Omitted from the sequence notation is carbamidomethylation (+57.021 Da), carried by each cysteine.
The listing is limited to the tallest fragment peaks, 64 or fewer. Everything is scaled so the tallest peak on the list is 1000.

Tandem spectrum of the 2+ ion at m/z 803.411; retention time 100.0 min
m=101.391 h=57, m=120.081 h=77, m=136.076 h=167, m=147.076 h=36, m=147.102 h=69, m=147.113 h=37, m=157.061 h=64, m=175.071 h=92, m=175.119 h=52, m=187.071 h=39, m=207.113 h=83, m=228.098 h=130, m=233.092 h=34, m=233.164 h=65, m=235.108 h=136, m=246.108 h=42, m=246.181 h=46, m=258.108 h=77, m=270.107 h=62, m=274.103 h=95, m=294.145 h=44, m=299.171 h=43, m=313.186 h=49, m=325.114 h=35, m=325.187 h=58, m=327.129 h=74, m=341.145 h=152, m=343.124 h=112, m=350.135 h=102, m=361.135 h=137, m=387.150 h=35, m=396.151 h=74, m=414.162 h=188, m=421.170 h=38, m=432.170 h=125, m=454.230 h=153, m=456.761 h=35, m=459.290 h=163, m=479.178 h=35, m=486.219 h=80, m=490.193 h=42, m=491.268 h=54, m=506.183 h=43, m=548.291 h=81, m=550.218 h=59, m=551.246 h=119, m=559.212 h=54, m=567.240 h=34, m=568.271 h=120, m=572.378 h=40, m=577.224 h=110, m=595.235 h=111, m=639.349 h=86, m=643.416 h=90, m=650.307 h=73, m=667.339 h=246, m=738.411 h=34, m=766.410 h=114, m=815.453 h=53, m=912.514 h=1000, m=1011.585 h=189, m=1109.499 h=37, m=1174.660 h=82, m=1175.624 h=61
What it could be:
- SSADAYVPGDAINVVK (99%)
Theoretical neutral mass: 1604.8046 Da
Intensity explained: 69%
Cleavages seen: 12 of 15
Precursor neutral mass: 1604.807 Da
Termini: one end was not made by the enzyme
Peak assignments:
136.076,Imm-Y
147.076,a2
147.113,y1
157.061,b2-H2O
175.071,b2
187.071,AD internal
207.113,AY-CO internal
228.098,b3-H2O
235.108,AY internal
246.108,b3
246.181,y2
258.108,ADA internal
270.107,PGD internal
274.103,SAD internal
299.171,AIN internal
313.186,NVV internal
341.145,PGDA internal
343.124,b4-H2O
350.135,DAY internal
361.135,b4
414.162,b5-H2O
421.170,ADAY internal
432.170,b5
454.230,PGDAI internal
456.761,y9++
459.290,y4
567.240,a6
568.271,PGDAIN internal
572.378,y5
577.224,b6-H2O
595.235,b6
643.416,y6
815.453,y8
912.514,y9
1011.585,y10
1174.660,y11

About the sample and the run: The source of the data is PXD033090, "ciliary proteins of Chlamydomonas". This one is from Chlamydomonas reinhardtii. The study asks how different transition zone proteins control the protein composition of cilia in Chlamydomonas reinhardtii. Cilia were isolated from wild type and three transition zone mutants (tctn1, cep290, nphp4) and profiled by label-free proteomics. Sample details: strain: 21gr (CC-1690, mt+); genotype: wild type; material: cilia. Enzyme used for proteolysis: trypsin. Note that the data were acquired on Q Exactive HF with HCD fragmentation.